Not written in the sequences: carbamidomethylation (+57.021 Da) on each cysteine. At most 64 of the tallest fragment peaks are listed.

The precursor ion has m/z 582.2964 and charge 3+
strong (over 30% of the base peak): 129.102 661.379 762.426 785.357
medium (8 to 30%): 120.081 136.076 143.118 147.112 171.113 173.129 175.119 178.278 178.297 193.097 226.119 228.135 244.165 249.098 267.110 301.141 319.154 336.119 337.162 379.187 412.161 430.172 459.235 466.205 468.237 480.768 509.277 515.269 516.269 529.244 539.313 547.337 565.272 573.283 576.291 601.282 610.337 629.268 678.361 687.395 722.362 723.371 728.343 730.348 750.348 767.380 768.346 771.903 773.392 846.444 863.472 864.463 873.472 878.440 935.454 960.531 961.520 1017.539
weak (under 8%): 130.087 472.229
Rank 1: AQHEYVGPTTNFRPK
Estimated probability: 0.99
PTMs: none
Elemental formula: C78H117N23O23
Theoretical neutral mass: 1743.8693 Da
Explained intensity: 56%
Cleavages seen: 12 of 14
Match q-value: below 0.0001
Neutral mass: 1743.867 Da
What each peak is:
ion	m/z
y1-H2O+	129.102
y6+	762.426
y5+	661.379
b7+	785.357
b5+	629.268
y7+	863.472
b3+	337.162
b4+	466.205
y9+	1017.539
Y immonium	136.076
y4+	547.337
HE internal	267.110
y8++	480.768
b6+	728.343
y1+	147.112
y13++	773.392
y9++	509.277
F immonium	120.081
parent-H2O+++	576.291
y8+	960.531
HEY internal	430.172
y2+	244.165
NFRP internal	515.269
HEYV internal	529.244
HEY-H2O internal	412.161
b3-H2O+	319.154
HE-H2O internal	249.098
y7-NH3+	846.444
y1-NH3+	130.087

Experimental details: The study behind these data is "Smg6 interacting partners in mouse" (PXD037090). Source organism: Mus musculus. Sample details: material: chromatoid body from testis; genotype: control (Smg6 floxed, Ngn3-Cre negative); extract: DDX4 immunoprecipitation (chromatoid body isolation). Digestion enzyme: trypsin. Note that the data were acquired on LTQ Orbitrap Elite with HCD fragmentation.